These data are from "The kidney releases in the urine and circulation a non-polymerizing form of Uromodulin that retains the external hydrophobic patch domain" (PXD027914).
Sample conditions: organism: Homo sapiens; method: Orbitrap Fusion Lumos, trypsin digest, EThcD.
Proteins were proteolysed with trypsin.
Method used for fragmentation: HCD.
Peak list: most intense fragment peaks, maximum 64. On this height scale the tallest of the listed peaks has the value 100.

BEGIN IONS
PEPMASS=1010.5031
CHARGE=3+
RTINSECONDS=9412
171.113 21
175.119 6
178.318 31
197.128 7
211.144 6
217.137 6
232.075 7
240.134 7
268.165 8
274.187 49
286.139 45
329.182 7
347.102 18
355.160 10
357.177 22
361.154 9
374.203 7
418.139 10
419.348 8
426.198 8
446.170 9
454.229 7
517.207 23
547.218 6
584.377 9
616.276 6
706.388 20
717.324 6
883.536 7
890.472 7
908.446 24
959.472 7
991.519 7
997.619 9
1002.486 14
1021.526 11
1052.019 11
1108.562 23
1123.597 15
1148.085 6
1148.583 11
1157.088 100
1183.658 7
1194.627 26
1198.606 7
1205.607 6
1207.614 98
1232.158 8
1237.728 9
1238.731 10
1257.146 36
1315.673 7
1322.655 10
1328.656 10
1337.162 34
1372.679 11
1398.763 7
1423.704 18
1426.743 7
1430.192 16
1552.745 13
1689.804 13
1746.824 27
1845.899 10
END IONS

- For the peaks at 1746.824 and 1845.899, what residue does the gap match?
  Difference 99.075, in line with valine (V) (residue mass 99.068).

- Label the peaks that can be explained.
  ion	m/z
y1	175.119
y2	274.187
y6	706.388
y8	908.446
y9	1021.526
y10	1108.562
y12	1322.655
y13	1423.704
y14	1552.745
y15	1689.804
y16	1746.824
y17	1845.899
y19 2+	1002.486
y20 2+	1052.019
y22 2+	1157.088
y24 2+	1257.146
y25 2+	1337.162
y26 2+	1372.679
y27 2+	1430.192
b2	171.113
b3	286.139
b4	357.177
b5	517.207
b6	616.276
b7	717.324
y22-H2O 2+	1148.085
y22-NH3 2+	1148.583
y23-H2O 2+	1198.606
y25-NH3 2+	1328.656
a4	329.182
internal PI	211.144
internal AC[+57.0215]	232.075
internal DAC[+57.0215]	347.102
internal C[+57.0215]VT	361.154
internal VDAC[+57.0215]	446.170

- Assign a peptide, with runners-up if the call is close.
  AVDAC[+57.0215]VTPIVSAVGHETDVSISDFVADVR
Confidence: 0.99